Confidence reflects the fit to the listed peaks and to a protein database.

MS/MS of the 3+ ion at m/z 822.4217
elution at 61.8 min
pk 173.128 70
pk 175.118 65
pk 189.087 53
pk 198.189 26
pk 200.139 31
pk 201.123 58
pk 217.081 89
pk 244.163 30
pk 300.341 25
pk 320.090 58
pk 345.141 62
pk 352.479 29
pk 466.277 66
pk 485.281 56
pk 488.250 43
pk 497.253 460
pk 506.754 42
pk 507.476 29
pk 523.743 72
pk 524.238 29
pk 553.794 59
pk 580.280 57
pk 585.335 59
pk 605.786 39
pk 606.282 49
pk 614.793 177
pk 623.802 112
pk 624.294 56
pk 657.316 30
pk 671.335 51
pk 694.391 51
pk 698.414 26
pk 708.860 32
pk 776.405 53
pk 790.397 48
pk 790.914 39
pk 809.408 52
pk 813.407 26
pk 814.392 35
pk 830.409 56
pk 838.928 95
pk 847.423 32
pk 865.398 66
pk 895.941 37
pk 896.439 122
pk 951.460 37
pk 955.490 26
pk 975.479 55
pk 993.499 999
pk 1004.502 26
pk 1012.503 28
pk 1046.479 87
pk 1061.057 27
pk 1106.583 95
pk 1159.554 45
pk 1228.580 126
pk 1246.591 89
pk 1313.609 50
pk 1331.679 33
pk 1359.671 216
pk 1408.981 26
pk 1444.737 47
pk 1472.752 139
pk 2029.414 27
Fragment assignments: 173.128 internal IS-CO, 189.087 a_2, 201.123 internal IS, 217.081 b_2, 345.141 b_3, 466.277 y_3, 488.250 y_8-H2O++, 497.253 y_8++, 523.743 b_9++, 553.794 y_9++, 580.280 b_10++, 614.793 b_11-H2O++, 623.802 b_11++, 671.335 b_12-H2O++, 694.391 y_5, 776.405 b_14-H2O++, 809.408 y_6, 830.409 b_7, 896.439 y_7, 975.479 y_8-H2O, 993.499 y_8, 1004.502 y_17++, 1046.479 b_9, 1061.057 y_18++, 1106.583 y_9, 1159.554 b_10, 1228.580 b_11-H2O, 1246.591 b_11, 1331.679 a_12, 1359.671 b_12, 1472.752 b_13
Top candidate: SEQLTDRSEISLLPSDIDRYK (almost certain)
PTMs: none
Elemental formula: C105H173N29O39
Error: -0.5 ppm
Intensity explained: 73%
Bonds covered: 13 of 20
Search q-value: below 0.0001
From protein: Glycerol-3-phosphate dehydrogenase, mitochondrial (GPD2, P43304)
Position in protein: 609-629
Organism: Homo sapiens

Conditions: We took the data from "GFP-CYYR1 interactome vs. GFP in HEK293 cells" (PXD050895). The biological material was derived from Homo sapiens. Sample details: strain: HEK293; material: cell lysate; extract: GFP-Trap affinity pull-down. The protease here was trypsin. Fragmentation: HCD; instrument: Q Exactive HF-X.